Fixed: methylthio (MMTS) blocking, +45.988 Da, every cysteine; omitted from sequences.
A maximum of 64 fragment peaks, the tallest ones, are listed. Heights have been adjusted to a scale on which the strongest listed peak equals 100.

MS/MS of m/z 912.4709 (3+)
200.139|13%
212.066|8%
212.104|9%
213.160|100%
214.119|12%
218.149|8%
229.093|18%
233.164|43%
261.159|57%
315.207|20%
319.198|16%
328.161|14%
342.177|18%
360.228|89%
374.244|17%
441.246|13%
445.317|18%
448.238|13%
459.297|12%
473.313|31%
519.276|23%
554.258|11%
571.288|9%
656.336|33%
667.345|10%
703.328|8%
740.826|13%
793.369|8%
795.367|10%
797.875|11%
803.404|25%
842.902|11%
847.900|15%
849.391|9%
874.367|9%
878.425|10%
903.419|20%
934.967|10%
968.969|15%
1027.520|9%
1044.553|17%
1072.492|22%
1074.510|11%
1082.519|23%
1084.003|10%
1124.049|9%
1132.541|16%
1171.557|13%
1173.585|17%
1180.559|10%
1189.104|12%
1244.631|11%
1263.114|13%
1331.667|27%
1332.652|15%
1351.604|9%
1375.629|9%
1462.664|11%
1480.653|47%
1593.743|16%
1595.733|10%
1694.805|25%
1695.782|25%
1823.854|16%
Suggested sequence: VLFLVNNLQTLCSAEQLFHAETAK (confidence 0.99)
Modified residues: only the fixed ones | Theoretical neutral mass: 2734.3822 Da | From protein: Myc box-dependent-interacting protein 1 (LOC103516683, A0A3Q0J8L9) | Organism: Diaphorina citri | Neutral mass: 2734.391 Da | Order not fixed by the main ion series: V1-L2, N6-Q9, Q16-L17, A23-K24
Assigned peaks:
  200.139 y2-H2O+
  213.160 b2+
  214.119 internal VN
  218.149 y2+
  229.093 internal NN
  233.164 internal LF-CO
  261.159 internal LF
  319.198 y3+
  328.161 internal VNN
  342.177 internal NNL
  360.228 b3+
  374.244 internal LFL
  441.246 internal LVNN
  445.317 a4+
  448.238 y4+
  473.313 b4+
  519.276 y5+
  656.336 y6+
  740.826 y13++
  803.404 y7+
  847.900 y15++
  903.419 y16-NH3++
  1027.520 y9-NH3+
  1044.553 y9+
  1082.519 y19++
  1173.585 y10+
  1244.631 y11+
  1331.667 y12+
  1462.664 y13-H2O+
  1480.653 y13+
  1593.743 y14+
  1694.805 y15+

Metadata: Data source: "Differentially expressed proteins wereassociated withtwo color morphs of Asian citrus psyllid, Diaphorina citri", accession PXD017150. Origin (species): Diaphorina citri. The protease here was trypsin. Source instrument: Q Exactive.